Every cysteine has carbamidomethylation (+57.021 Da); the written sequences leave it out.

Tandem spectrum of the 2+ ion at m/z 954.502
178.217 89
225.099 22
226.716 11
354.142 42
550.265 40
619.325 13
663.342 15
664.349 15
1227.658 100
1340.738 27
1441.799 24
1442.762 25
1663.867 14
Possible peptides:
- SHELTIPNDLIGCIIGR, 90%
Share of listed intensity explained: 62% | From protein: Poly(rC)-binding protein 2 (PCBP2, Q15366) | Residues: 289-305 | Neutral mass: 1906.989 Da | Order not fixed by the main ion series: S1-H2, P7-R17
Peaks accounted for: 1227.658 -> y11, 354.142 -> b3, 550.265 -> b5-H2O, 1340.738 -> y12, 1441.799 -> y13, 225.099 -> b2, 663.342 -> b6-H2O

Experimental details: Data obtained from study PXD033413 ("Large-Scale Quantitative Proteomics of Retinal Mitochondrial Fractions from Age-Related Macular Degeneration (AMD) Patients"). The sample was sourced from Homo sapiens. Sample conditions: material: retinal pigment epithelium, organelle-enriched fraction; clinical group: early AMD (Minnesota Grading System stage 2). The digest was prepared with trypsin. The measurements were made on Orbitrap Fusion Lumos.